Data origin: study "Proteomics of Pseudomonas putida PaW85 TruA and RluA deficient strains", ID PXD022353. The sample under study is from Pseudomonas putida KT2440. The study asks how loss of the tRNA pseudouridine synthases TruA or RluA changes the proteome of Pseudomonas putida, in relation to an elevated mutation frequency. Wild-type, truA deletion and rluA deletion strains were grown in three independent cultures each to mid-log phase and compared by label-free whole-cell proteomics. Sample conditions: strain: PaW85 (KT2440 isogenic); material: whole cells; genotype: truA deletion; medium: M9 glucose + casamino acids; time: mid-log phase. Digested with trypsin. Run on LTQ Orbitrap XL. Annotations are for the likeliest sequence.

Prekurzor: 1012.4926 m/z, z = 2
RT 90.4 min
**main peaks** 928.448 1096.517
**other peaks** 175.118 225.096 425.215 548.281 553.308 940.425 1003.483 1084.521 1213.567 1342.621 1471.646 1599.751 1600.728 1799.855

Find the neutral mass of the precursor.
Mass (neutral) 2022.971 Da, computed as (m/z − 1.00728) × 2.

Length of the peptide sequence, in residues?
The peptide is 18 residues long.

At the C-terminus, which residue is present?
R (arginine).

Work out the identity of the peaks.
175.118	y1+
225.096	b2+
425.215	b4+
548.281	y4+
553.308	b5+
928.448	y8+
940.425	b8+
1003.483	parent-H2O++
1084.521	y10+
1096.517	b10+
1213.567	y11+
1342.621	y12+
1471.646	y13+
1599.751	y14+
1799.855	y16+

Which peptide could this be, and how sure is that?
HSSIKEEEGVPPADEMIR
Chance of being right: 0.99
Alternatives: none close

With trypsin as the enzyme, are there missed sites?
Number missed: 1, directly after K5.

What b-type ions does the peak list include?
b2, b4, b5, b8 and b10.

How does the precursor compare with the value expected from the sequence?
Theoretical m/z = 1012.4913, thus error = +1.3 ppm.

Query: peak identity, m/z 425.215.
Ion: b4+. m/z: 425.215. Corresponds to the first 4 residues (HSSI), charge 1+.